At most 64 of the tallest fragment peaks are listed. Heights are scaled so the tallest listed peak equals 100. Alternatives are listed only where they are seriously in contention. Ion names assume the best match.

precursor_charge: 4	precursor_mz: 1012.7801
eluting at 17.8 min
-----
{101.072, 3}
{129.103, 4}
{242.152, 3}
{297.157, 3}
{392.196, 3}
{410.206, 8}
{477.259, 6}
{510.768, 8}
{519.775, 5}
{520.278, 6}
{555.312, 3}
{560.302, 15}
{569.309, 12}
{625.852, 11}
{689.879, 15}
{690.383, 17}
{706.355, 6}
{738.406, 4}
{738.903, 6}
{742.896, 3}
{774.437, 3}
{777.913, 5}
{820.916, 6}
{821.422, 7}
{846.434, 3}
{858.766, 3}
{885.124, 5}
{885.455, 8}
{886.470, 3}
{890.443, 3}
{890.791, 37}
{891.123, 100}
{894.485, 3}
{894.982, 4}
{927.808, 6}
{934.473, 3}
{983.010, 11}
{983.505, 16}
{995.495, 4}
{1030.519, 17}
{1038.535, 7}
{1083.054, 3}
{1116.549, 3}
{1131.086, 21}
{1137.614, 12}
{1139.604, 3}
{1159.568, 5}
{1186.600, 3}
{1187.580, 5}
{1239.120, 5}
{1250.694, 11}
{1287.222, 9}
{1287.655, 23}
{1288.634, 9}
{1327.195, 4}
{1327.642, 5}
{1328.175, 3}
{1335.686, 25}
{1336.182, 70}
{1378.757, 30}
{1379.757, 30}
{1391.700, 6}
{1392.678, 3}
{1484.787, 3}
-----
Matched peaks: Imm-Q at 101.072, y1-H2O at 129.103, int IQ at 242.152, int QPA at 297.157, int QPPS at 410.206, b4 at 477.259, b9-H2O++ at 510.768, b9++ at 519.775, b9++ isotope at 520.278, b10-H2O++ at 560.302, b10++ at 569.309, b11++ at 625.852, b12++ at 689.879, b12++ isotope at 690.383, b13++ at 738.406, b13++ isotope at 738.903, b7 at 774.437, y16++ at 777.913, y9 at 846.434, y27+++ at 890.791, y27+++ isotope at 891.123, b16++ at 894.485, b16++ isotope at 894.982, y19++ at 934.473, y20++ at 983.010, y20++ isotope at 983.505, y11 at 1030.519, b9 at 1038.535, y23++ at 1131.086, b10 at 1137.614, y12 at 1159.568, y24-NH3++ at 1186.600, b23-NH3++ at 1239.120, b11 at 1250.694, y13 at 1287.655, y27++ at 1335.686, y27++ isotope at 1336.182, b12 at 1378.757, b12 isotope at 1379.757
Top hit: KNPHPVTYTVIQPPSQPAQPSPEAPVKEPSPTAQASSGK [90%]
Elemental formula: C179H283N49O58
Monoisotopic mass: 4047.0702 Da
Error: +5.2 ppm
Share of listed intensity explained: 83%
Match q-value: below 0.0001
Protein match: Quinonprotein alcohol dehydrogenase-like superfamily (DEACI_2537, A0A8S0XXM2)
Taxon: Acididesulfobacillus acetoxydans

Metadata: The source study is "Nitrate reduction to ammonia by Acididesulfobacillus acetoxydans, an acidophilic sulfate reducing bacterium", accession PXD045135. This one is from Acididesulfobacillus acetoxydans. Experimental condition: strain: DSM 29876; material: cells; medium: anoxic basal medium with glycerol and yeast extract; time: mid-exponential phase; treatment: nitrate as electron acceptor (20 mM nitrate). The peptides come from proteins digested with trypsin. Acquisition details: instrument Orbitrap Exploris 480, fragmentation HCD.